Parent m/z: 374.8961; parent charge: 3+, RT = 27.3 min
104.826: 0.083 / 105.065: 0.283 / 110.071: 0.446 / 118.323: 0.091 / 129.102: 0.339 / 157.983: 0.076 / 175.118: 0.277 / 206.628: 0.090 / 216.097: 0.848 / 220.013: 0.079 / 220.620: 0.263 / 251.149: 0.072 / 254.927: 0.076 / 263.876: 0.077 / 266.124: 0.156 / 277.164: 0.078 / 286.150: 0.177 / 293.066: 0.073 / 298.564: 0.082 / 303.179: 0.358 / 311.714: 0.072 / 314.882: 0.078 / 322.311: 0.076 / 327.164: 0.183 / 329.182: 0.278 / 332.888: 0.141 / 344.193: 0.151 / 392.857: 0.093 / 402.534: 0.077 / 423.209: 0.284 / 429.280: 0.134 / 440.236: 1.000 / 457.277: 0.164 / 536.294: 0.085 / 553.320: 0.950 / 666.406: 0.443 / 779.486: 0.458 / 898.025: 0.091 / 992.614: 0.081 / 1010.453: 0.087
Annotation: y1 = 175.118, y2 = 303.179, y3 = 440.236, y3^2 = 220.620, y4 = 553.320, y4^2 = 277.164, y5 = 666.406, y6 = 779.486, b3 = 344.193, b4 = 457.277, y2-NH3 = 286.150, y3-NH3 = 423.209, y4-NH3 = 536.294, b3-NH3 = 327.164, a4 = 429.280, internal SQ = 216.097, internal IH = 251.149, internal HQ = 266.124, internal SQL = 329.182, immonium H = 110.071
Best hit: KSQLIIHQR (0.50) / KSQLLLHQR (0.50)
Measured neutral mass: 1121.666 Da

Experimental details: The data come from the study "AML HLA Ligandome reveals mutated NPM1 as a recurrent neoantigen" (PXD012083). The sample originates from Homo sapiens. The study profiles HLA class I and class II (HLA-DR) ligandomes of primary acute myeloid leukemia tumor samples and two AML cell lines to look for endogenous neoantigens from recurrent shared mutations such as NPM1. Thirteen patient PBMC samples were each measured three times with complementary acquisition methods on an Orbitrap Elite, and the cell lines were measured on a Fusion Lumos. The sample: material: peripheral blood mononuclear cells; clinical group: acute myeloid leukemia; extract: HLA-bound peptides (immunoprecipitation). These peptides were analyzed without prior protease digestion. Fragmentation was done with HCD.